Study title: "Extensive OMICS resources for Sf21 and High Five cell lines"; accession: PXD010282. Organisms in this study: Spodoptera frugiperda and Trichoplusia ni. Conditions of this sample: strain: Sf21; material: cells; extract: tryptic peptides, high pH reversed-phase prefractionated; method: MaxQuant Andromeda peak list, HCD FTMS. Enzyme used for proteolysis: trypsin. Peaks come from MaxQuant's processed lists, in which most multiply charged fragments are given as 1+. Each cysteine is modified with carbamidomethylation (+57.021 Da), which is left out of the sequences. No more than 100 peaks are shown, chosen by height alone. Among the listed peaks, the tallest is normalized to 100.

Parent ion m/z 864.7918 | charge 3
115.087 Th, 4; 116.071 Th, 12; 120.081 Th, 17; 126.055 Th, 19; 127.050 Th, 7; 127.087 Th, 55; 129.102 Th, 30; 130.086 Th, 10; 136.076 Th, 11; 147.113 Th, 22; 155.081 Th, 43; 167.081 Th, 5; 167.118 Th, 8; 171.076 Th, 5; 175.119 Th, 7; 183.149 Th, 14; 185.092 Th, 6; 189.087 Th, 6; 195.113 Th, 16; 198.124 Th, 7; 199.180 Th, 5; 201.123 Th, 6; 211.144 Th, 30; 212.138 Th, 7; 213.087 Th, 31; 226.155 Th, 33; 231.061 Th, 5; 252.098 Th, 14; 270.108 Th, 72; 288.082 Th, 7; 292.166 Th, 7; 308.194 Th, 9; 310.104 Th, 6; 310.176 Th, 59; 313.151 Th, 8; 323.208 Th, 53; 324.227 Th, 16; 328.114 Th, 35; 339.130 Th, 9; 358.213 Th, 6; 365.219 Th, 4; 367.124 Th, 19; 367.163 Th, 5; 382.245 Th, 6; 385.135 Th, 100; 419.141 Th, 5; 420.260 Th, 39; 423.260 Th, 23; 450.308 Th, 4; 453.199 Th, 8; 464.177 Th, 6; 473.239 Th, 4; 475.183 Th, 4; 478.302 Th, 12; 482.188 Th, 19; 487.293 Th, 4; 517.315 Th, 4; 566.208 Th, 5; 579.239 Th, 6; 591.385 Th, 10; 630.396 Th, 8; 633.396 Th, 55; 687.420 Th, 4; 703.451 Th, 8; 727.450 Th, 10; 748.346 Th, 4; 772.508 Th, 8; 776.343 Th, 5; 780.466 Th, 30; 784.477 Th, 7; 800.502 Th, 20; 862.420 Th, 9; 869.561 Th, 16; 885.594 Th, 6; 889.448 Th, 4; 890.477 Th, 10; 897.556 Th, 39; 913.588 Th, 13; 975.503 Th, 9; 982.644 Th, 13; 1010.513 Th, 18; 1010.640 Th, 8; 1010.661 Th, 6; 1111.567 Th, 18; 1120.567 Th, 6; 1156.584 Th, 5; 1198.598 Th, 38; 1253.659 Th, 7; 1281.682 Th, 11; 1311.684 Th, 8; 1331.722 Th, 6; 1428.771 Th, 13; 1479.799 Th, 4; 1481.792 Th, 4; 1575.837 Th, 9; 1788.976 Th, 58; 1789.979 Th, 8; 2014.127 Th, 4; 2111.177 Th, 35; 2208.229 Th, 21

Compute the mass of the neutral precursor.
Applying (m/z − 1.00728) × 3 yields 2591.354 Da.

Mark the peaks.
y1: 147.11
y2: 310.18
y3: 423.26
y5: 633.40
y6: 780.47
y8: 1010.51
y10: 1198.60
y11: 1311.68
y16: 1788.98
y18: 2014.13
y19: 2111.18
y20: 2208.23
b2: 155.08
b3: 270.11
b4: 385.14
b5: 482.19
b6: 579.24
b11: 1111.57
b13: 1281.68
b15: 1481.79
y1-18: 129.10
y1-17: 130.09
y2-18: 292.17
b3-18: 252.10
b4-18: 367.12
b5-18: 464.18
a2: 127.09
internal PP-28: 167.12
internal ST-18: 171.08
internal PL-28: 183.15
internal PD-28: 185.09
internal ST: 189.09
internal PP: 195.11
internal LS: 201.12
internal PL: 211.14
internal PD: 213.09
internal PK: 226.16
internal DD: 231.06
internal PPL: 308.19
internal PPK: 323.21
internal PLI: 324.23
internal PDD: 328.11
internal FPL: 358.21
internal PPLG: 365.22
internal STDD: 419.14
internal PPPK: 420.26
internal DFPL: 473.24
internal DDFP: 475.18
internal PPLGL: 478.30
internal PLIY: 487.29
internal PPPKP: 517.32
internal PPLGLL: 591.39
internal PPKPPL: 630.40
imm. F: 120.08
imm. Y: 136.08
y16 iso1: 1789.98

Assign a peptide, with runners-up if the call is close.
1) GPDDPPPKPPLGLLSTDDFPLIYK (prob. 99%)

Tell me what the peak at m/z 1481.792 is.
m/z 1481.792 is identified as b15, representing the first 15 residues (GPDDPPPKPPLGLLS), charge 1+.

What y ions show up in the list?
y1, y2, y3, y5, y6, y8, y10, y11, y16, y18, y19 and y20.